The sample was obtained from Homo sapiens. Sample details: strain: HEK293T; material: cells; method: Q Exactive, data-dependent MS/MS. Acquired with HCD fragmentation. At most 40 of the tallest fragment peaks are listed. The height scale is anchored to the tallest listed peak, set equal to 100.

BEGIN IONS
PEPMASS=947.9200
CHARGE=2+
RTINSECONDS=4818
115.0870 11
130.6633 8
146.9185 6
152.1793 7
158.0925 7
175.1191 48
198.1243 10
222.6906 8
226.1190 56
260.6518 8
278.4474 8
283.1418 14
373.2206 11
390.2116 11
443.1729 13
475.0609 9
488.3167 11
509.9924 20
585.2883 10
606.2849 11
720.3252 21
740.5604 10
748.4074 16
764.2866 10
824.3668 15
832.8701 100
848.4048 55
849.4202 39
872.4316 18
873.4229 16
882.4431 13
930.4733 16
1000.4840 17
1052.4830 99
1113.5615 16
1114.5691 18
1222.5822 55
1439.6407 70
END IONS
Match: ETPQGC(+57.02)GLGFQNSEQSR
Reliability: very strong, 99%
Molecular formula: C76H119N25O30S | Calculated mass: 1893.8275 Da | Share of listed intensity explained: 60% | Cleavages seen: 8 of 16 | Source protein: Nucleolar protein 11 (NOL11, Q9H8H0) | Location: 363-379 | Neutral mass: 1893.825 Da | Stretches of unproven order: E1-T2, P3-Q4, G5-C6, G7-L8, G9-Q11, S13-E14, Q15-S16
Interpreted peaks:
- 158.0925: y1-NH3
- 175.1191: y1
- 198.1243: int PQ-CO
- 226.1190: int PQ
- 283.1418: int PQG
- 390.2116: y3
- 443.1729: int PQGC(+57.02)
- 606.2849: y5
- 720.3252: y6
- 824.3668: y15-NH3^2
- 832.8701: y15^2
- 1052.4830: y9
- 1222.5822: y11
- 1439.6407: y13